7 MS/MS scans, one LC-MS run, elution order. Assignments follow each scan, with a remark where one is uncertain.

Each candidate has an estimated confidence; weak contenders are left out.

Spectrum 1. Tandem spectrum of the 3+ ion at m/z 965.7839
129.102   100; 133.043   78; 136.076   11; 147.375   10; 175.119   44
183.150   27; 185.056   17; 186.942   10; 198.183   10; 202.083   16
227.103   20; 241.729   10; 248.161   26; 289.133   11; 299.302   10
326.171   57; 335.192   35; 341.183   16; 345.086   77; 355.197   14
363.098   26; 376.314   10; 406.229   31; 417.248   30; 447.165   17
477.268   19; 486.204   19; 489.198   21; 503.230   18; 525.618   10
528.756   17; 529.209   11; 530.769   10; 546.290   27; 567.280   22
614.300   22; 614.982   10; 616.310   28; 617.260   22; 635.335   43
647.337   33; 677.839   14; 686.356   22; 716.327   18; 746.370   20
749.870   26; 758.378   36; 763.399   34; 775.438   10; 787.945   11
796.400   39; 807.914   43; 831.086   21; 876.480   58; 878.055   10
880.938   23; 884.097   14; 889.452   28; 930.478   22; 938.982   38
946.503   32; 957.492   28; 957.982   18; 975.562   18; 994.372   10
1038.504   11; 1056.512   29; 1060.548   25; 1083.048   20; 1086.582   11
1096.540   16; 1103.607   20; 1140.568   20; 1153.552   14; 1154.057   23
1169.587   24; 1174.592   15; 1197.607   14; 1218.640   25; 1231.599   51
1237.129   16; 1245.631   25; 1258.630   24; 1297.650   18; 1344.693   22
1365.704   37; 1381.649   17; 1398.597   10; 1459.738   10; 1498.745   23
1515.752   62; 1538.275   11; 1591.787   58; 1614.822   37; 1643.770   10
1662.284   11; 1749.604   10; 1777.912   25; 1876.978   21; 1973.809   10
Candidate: [Carbamyl]-DSC[Carbamidomethyl]PLDC[Carbamidomethyl]KVYVGNLGNNGNKTELER - 0.65; DSC[Carbamidomethyl]PLDC[Carbamidomethyl]K[Carbamyl]VYVGNLGNNGNKTELER - 0.30
Peak labels (best match):
immonium C(cam)	133.043
y14	1515.752
PLD internal	326.171
y11	1231.599
y1	175.119
y15++	807.914
y17++	938.982
y15	1614.822
y14++	758.378
y5	647.337
y8	946.503
y3	417.248
y11++	616.310
y16++	889.452
y4	546.290
y14-NH3++	749.870
y9	1060.548
y22++	1245.631
y16	1777.912
y16-NH3++	880.938
y14-NH3	1498.745
PLDC[Carbamidomethyl]K internal	614.300
y12	1344.693
y17-NH3++	930.478
y17	1876.978
y20++	1140.568
y19++	1083.048
C[Carbamidomethyl]PLD internal	486.204
DC[Carbamidomethyl]KV internal	503.230
y22-NH3++	1237.129
y10	1174.592
y23+++	884.097
immonium Y	136.076
y9++	530.769
y6	775.438

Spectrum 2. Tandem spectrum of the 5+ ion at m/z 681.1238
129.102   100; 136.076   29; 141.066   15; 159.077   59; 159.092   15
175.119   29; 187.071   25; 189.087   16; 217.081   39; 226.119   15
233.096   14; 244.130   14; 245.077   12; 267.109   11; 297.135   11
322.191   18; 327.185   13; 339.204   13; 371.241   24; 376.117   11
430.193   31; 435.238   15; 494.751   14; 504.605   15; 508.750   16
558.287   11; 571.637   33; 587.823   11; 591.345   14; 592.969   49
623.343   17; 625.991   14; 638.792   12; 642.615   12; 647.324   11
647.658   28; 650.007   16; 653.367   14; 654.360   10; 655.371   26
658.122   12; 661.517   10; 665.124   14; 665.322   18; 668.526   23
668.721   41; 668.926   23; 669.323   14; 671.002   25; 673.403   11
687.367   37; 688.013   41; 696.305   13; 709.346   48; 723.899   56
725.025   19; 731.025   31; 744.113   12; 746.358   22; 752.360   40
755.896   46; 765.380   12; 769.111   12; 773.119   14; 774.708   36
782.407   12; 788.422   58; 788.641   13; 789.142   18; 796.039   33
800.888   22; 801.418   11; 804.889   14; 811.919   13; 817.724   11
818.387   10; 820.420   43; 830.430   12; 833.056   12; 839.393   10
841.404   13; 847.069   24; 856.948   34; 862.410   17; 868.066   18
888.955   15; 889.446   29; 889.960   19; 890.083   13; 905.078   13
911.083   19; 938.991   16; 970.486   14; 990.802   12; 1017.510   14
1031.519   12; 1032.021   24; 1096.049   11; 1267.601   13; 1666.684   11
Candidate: DAKDKLESEMEDAYHEHQANLLRQDLM[Oxidation]R - 0.99
Peak labels:
a2	159.077
y13-CH4SO++	788.422
y12-CH4SO++	723.899
y14+++	592.969
y17+++	709.346
y12++	755.896
y13++	820.420
y18+++	752.360
y11++	687.367
y14-CH4SO++	856.948
y19+++	796.039
b4	430.193
immonium Y	136.076
y1	175.119
y11-CH4SO++	655.371
b2	187.071
y16+++	671.002
y3-CH4SO	371.241
y22+++	911.083
y21+++	868.066
y10++	623.343
b9++	508.750
y3	435.238
y14++	888.955
y10-CH4SO++	591.345
b6-H2O	653.367
y15++	970.486
b12++	696.305
b6-H2O++	327.185
b7-H2O	782.407
b11++	638.792
y27^5	658.122
y15+++	647.324
MED internal	376.117
b5	558.287
y9++	587.823

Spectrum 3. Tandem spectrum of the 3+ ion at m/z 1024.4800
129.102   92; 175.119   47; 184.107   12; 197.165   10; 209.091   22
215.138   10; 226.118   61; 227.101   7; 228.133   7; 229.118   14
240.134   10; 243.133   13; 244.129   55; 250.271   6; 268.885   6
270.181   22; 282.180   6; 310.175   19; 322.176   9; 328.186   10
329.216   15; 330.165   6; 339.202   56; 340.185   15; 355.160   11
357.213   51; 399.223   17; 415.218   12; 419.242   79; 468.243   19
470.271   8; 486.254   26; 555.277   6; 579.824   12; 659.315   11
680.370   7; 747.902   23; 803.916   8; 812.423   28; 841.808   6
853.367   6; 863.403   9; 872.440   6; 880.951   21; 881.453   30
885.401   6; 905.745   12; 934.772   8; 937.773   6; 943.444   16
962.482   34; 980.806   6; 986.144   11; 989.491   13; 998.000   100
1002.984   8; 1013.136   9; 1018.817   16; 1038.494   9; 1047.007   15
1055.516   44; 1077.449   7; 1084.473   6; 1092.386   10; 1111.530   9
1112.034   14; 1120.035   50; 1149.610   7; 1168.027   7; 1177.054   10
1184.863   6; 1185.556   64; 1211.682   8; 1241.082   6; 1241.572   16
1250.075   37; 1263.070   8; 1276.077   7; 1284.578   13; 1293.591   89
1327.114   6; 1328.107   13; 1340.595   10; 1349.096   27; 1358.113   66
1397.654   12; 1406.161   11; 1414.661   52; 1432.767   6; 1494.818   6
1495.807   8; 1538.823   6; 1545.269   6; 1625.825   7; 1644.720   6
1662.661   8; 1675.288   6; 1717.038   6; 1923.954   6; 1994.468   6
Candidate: DKLESEMEDAYHEHQANLLRQDLMR - 0.99
Peak labels:
y16++	998.000
y21++	1293.591
y3	419.242
y22++	1358.113
y19++	1185.556
b2-H2O	226.118
b3-H2O	339.202
b2	244.129
y23++	1414.661
b3	357.213
y18++	1120.035
y1	175.119
y17++	1055.516
y20++	1250.075
y15++	962.482
y14++ isotope	881.453
y13++	812.423
b4	486.254
y12++	747.902
y14++	880.951
b4-H2O	468.243
y20-NH3++	1241.572
y23+++	943.444
a3	329.216
y17-NH3++	1047.007
b3-NH3	340.185
y18-NH3++ isotope	1112.034
DL internal	229.118
y16-NH3++	989.491
LE internal	243.133
y21-H2O++	1284.578
y9++	579.824
y22+++	905.745
y24+++	986.144
LE-CO internal	215.138
y18-NH3++	1111.530
y13-NH3++	803.916
b2-NH3	227.101
NL internal	228.133
y14-NH3++	872.440
b5-H2O	555.277
y15	1923.954
LES internal	330.165
y20-H2O++	1241.082

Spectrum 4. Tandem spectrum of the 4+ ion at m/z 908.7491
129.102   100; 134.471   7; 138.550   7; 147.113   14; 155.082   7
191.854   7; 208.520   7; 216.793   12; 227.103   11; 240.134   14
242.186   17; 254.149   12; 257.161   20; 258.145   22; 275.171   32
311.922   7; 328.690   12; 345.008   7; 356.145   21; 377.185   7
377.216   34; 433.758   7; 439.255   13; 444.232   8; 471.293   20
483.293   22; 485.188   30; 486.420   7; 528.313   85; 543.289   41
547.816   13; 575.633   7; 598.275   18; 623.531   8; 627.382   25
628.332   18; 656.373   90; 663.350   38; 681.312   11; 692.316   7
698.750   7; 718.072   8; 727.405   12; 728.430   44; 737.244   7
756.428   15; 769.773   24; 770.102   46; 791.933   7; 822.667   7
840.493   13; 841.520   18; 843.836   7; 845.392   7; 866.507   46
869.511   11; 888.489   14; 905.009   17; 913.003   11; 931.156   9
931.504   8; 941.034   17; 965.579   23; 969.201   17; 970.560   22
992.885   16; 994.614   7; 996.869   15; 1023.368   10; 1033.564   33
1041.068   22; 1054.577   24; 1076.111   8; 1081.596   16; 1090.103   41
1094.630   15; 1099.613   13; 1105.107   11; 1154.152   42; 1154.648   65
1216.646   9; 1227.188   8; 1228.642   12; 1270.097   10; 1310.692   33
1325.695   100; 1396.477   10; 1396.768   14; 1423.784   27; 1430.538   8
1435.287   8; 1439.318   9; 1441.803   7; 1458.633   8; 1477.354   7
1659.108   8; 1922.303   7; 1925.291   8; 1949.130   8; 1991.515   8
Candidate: RSLGEIPIVESEIKKEAGELKPEEEITVGPVQK - 0.99
Peak labels:
y12	1325.695
y1-H2O	129.102
b6	656.373
y5	528.313
b21++ isotope	1154.648
b21+++ isotope	770.102
b8	866.507
y7	728.430
b21++	1154.152
b20++	1090.103
b5	543.289
y12++	663.350
b7++	377.216
b19++	1033.564
b12	1310.692
y2	275.171
PEEE internal	485.188
b13	1423.784
y6	627.382
b21+++	769.773
b29+++	1054.577
b9	965.579
y19++	1041.068
y2-NH3	258.145
y9	970.560
b9++	483.293
PEE internal	356.145
y2-H2O	257.161
y4	471.293
y8	841.520
PEEEI internal	598.275
IK internal	242.186
b16++	905.009
y27+++	992.885
y10-H2O	1081.596
b10	1094.630
y1	147.113
PIVE internal	439.255
b10++	547.816
y10	1099.613
b15++	840.493
y11	1228.642
y13++	727.405
VGP internal	254.149
b6++	328.690
PE internal	227.103
y20++	1105.107
b25+++	931.156
b8++	433.758
GP internal	155.082

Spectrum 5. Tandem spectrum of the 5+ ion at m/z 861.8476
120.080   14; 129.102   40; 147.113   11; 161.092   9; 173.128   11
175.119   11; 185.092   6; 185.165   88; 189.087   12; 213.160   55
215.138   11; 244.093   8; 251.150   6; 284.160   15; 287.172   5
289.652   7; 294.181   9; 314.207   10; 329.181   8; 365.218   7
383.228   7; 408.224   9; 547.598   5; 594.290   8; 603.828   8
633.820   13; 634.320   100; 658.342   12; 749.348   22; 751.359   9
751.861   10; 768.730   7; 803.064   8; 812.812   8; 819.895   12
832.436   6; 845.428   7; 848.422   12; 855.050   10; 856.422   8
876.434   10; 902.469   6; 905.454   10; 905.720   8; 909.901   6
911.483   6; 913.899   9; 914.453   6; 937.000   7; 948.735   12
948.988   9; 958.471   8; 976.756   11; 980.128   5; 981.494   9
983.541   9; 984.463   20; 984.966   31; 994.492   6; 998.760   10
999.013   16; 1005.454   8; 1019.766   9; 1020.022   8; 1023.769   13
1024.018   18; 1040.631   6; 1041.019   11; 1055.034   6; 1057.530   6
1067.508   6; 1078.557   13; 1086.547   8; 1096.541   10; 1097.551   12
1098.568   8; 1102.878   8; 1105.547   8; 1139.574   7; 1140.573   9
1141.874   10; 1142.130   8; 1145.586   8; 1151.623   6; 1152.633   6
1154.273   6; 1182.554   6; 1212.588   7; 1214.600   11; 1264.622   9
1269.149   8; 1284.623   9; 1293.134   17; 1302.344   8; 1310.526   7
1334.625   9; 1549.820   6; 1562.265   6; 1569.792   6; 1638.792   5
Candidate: VLTSLGDAIKHLDDLKGTFAQLSELHC[Carbamidomethyl]DKLHVDPENFK with an M+1 precursor - 0.90
Peak labels:
y5	634.320
a2	185.165
b2	213.160
y1-H2O	129.102
y16++ isotope	984.966
y6	749.348
y16++	984.463
y22++	1293.134
immonium F	120.080
TS internal	189.087
y13++	819.895
y7	848.422
y1	147.113
y17++	1041.019
LT internal	215.138
b3	314.207
y18-NH3++	1096.541
y12++ isotope	751.861
y14++	876.434
y22-NH3++	1284.623
y12++	751.359
y3	408.224
y2	294.181
y21++	1264.622
TS-CO internal	161.092
y19++	1140.573
QLS internal	329.181
y9	1098.568
y29+++	1145.586
y28+++	1102.878
EN internal	244.093
b4-H2O	383.228
HL internal	251.150
KGT internal	287.172
y13	1638.792

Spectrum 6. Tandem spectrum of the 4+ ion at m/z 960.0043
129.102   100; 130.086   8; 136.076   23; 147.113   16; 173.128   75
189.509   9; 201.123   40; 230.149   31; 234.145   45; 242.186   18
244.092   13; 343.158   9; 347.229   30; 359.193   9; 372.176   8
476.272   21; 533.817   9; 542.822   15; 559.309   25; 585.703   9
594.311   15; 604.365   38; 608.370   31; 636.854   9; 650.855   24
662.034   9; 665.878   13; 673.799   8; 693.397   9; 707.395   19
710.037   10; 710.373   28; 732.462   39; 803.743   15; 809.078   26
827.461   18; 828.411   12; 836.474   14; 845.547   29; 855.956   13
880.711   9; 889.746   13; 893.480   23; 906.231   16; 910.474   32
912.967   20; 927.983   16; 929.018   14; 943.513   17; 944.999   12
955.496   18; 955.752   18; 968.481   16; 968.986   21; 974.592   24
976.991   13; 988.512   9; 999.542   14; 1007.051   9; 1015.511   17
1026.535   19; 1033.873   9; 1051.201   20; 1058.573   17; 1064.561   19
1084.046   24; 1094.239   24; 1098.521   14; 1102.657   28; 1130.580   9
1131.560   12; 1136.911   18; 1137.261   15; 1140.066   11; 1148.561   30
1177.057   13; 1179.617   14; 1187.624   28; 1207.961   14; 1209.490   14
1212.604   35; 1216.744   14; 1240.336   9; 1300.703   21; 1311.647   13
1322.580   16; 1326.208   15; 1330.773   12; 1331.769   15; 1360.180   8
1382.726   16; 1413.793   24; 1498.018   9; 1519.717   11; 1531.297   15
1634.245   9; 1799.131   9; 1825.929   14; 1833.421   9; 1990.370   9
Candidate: SLTKEKEELELLKEDVQDYSEDLQEIKKELSK - 0.99
Peak labels:
y1-H2O	129.102
a2	173.128
y2	234.145
b2	201.123
y6	732.462
y5	604.365
y20++	1212.604
y10++	608.370
TK internal	230.149
y19++	1148.561
y3	347.229
y7	845.547
b10	1187.624
y9	1102.657
b5	559.309
b12	1413.793
y18++	1084.046
y8	974.592
b11++	650.855
b15++	893.480
immonium Y	136.076
y4	476.272
y16-NH3++ isotope	968.986
b11	1300.703
y15++	912.967
b18++	1064.561
y17++	1026.535
b12++	707.395
precursor-NH3++++	955.752
precursor-H2O++++	955.496
b14-NH3++	827.461
LK internal	242.186
b9	1058.573
y1	147.113
y16-NH3++	968.481
y9-H2O++	542.822
b10++	594.311
y11 isotope	1331.769
y11++	665.878
y16++	976.991
b22++	1311.647
QD internal	244.092
y11	1330.773
y19-NH3++	1140.066
b18+++	710.037
b17++	1007.051
TKE internal	359.193
EEL internal	372.176
y1-NH3	130.086

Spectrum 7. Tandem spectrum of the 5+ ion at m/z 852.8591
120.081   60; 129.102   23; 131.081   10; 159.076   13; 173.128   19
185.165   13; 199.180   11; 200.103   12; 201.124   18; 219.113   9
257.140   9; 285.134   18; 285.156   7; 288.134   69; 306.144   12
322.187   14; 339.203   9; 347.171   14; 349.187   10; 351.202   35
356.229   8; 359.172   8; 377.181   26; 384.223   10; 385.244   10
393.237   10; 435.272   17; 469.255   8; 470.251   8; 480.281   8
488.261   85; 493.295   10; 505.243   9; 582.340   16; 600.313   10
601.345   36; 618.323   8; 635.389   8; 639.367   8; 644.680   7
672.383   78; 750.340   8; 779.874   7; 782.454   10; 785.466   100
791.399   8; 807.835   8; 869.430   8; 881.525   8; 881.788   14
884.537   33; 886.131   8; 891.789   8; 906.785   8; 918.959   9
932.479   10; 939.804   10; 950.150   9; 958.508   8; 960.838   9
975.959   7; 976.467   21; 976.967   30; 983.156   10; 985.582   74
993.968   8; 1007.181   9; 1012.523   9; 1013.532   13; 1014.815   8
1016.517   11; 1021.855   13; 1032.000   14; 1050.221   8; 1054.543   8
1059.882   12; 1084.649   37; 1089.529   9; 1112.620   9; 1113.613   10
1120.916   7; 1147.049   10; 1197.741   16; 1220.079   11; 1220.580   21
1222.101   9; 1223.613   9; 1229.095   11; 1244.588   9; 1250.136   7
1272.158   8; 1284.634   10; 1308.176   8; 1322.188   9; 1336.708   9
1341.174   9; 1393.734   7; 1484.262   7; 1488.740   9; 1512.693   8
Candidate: GTFAQLSELHC[Carbamidomethyl]DKLHVDPENFKLLGNVLVTVLAIHFGK - 0.99
Peak labels:
y7	785.466
y4	488.261
y6	672.383
y9	985.582
b3-H2O	288.134
immonium F	120.081
y10	1084.649
y5	601.345
y3	351.202
y8	884.537
b17++ isotope	976.967
b4	377.181
y1-H2O	129.102
b17++	976.467
b21++ isotope	1220.580
y5+++	201.124
HF internal	285.134
LAIH internal	435.272
y11	1197.741
AIH internal	322.187
FAQ internal	347.171
b27+++	1021.855
b2	159.076
b3	306.144
AQ internal	200.103
b21++	1220.079
a4	349.187
y7++	393.237
TVLA internal	385.244
a2	131.081
y9++	493.295
b6-H2O	600.313
LGNV internal	384.223
b5	505.243
HF-CO internal	257.140
b19++	1089.529
b16++	918.959
FA internal	219.113
b15++	869.430
b6	618.323
b4-H2O	359.172
y4-H2O	470.251
AIHF internal	469.255
LGN internal	285.156

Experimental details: The specimen is from Homo sapiens. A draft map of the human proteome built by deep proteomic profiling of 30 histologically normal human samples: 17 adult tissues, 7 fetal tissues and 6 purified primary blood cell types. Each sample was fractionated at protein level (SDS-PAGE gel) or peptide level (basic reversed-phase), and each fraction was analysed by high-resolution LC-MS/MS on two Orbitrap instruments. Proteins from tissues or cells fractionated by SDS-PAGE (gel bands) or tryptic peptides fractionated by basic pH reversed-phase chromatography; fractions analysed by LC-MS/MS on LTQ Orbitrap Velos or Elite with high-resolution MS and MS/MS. Sample details: clinical group: histologically normal; time: fetal; material: ovary; extract: basic reversed-phase peptide fractionation; method: basic reversed-phase fractionation, LTQ Orbitrap Elite; fraction: 06. Proteolysis was carried out with trypsin. The data were collected using HCD fragmentation.